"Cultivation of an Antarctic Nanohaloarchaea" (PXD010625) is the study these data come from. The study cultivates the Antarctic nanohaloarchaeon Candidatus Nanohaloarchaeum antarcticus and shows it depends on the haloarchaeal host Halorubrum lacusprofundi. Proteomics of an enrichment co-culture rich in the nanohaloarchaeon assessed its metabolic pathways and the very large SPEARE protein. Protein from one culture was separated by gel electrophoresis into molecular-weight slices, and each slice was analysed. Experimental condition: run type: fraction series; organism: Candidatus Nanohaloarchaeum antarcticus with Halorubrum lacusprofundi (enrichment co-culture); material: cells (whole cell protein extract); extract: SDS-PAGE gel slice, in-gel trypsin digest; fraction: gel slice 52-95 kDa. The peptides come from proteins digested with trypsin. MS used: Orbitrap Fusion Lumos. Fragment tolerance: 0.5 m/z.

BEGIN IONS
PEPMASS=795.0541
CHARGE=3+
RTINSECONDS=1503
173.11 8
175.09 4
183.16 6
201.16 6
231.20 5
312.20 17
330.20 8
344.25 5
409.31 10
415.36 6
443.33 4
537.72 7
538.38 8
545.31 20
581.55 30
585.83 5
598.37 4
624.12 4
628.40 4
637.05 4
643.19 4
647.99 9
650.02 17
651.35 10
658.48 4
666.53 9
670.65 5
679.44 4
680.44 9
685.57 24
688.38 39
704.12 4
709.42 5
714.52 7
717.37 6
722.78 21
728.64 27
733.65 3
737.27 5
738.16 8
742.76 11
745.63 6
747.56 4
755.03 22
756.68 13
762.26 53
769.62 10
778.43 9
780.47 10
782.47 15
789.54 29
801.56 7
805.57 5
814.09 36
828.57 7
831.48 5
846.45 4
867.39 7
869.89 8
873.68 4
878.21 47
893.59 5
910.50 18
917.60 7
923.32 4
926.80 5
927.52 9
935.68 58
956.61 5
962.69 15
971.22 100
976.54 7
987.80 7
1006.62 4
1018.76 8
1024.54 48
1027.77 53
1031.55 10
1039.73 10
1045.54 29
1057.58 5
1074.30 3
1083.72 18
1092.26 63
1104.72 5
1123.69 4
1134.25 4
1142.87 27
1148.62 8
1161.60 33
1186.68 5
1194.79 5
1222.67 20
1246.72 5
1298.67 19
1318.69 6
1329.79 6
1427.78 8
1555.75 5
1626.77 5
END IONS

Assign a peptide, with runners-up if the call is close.
VTELADKAQEHHNQMIEAYR, 0.99

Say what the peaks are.
175.09 is y1, 409.31 is y3, 538.38 is y4, 651.35 is y5, 782.47 is y6, 910.50 is y7, 1024.54 is y8, 1161.60 is y9, 581.55 is y9++, 1298.67 is y10, 650.02 is y10++, 1427.78 is y11, 714.52 is y11++, 1555.75 is y12, 778.43 is y12++, 1626.77 is y13, 814.09 is y13++, 878.21 is y14++, 935.68 is y15++, 971.22 is y16++, 647.99 is y16+++, 1027.77 is y17++, 685.57 is y17+++, 1092.26 is y18++, 1142.87 is y19++, 762.26 is y19+++, 201.16 is b2, 330.20 is b3, 443.33 is b4, 828.57 is b8, 956.61 is b9, 1222.67 is b11, 680.44 is b12++, 801.56 is b14++, 1006.62 is y8-H2O, 769.62 is y12-H2O++, 1018.76 is y17-H2O++, 183.16 is b2-H2O, 312.20 is b3-H2O, 173.11 is a2, 728.64 is b13-H2O++ or y18+++

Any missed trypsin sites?
1, after K7.